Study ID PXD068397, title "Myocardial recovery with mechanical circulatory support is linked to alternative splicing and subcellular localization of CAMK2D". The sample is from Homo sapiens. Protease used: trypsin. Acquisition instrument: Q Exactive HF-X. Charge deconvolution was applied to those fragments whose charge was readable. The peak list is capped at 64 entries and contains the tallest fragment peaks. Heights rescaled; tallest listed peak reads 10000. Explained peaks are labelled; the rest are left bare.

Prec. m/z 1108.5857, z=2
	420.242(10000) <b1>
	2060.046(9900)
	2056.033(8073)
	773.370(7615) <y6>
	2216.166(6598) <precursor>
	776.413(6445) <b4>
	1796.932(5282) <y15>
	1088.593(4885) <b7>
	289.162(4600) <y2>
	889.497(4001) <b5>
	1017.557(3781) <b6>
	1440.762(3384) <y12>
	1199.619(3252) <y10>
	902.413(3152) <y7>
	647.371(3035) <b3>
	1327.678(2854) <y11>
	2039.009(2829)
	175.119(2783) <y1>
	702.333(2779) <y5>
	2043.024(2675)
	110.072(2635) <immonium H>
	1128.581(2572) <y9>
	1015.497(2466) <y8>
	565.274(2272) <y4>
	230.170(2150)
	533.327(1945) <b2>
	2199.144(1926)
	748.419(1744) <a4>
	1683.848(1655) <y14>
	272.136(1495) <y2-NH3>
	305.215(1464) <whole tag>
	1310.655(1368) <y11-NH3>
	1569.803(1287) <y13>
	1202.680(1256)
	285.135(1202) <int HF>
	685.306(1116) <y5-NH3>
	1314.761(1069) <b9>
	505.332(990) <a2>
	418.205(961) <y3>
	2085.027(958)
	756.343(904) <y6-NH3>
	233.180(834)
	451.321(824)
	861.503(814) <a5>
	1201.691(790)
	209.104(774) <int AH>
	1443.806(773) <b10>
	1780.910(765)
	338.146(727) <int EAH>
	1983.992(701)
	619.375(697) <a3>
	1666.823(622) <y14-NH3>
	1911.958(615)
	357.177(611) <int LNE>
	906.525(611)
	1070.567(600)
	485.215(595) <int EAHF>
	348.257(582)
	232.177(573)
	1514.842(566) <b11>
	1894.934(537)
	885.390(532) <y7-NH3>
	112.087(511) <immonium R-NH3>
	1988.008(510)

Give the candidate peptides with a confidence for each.
[TMTpro]-DLNELQALIEAHFENR (very strong)